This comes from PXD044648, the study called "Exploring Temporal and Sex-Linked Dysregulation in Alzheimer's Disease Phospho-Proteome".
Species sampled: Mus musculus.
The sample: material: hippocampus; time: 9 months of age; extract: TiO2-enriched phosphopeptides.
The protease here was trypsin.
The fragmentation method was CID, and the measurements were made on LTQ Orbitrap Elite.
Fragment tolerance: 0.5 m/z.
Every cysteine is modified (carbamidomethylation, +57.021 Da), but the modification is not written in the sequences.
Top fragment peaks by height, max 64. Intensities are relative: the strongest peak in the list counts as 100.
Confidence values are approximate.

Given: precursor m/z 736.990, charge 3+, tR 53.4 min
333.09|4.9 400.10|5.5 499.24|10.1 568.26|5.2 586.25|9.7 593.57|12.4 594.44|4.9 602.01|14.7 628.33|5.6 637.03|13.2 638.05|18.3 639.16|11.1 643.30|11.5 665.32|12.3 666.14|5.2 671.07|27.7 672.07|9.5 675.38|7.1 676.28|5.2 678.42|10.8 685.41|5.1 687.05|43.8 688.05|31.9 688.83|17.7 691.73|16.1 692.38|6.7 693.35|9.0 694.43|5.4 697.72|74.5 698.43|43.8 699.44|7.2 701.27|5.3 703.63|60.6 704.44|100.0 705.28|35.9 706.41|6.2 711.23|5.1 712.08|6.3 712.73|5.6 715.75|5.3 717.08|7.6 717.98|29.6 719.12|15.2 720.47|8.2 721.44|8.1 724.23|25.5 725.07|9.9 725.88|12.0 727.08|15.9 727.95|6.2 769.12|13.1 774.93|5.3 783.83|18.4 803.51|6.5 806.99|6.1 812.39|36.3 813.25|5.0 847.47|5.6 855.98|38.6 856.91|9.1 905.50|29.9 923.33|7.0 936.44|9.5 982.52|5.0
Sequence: AAASVVSGPPVASDCAS[Phospho]PGDSAR (prob. 0.75); alternatively AAASVVSGPPVAS[Phospho]DCASPGDSAR (prob. 0.10)
The doubt is over which residue is modified.
Protein: Caskin-1 (Caskin1, Q6P9K8)
Location: 1347-1369
Precursor neutral mass: 2207.948 Da
Assignments (top candidate):
333.09	y3
400.10	b5
499.24	b6
568.26	b7-H2O
586.25	b7
602.01	y11^2
638.05	y13-H3PO4^2
643.30	b8
685.41	b15^2
687.05	y13^2
704.44	prec-H3PO4^3
769.12	y7
783.83	y15^2
806.99	y17-H3PO4^2
812.39	y16^2
855.98	y17^2
905.50	y18^2
936.44	b11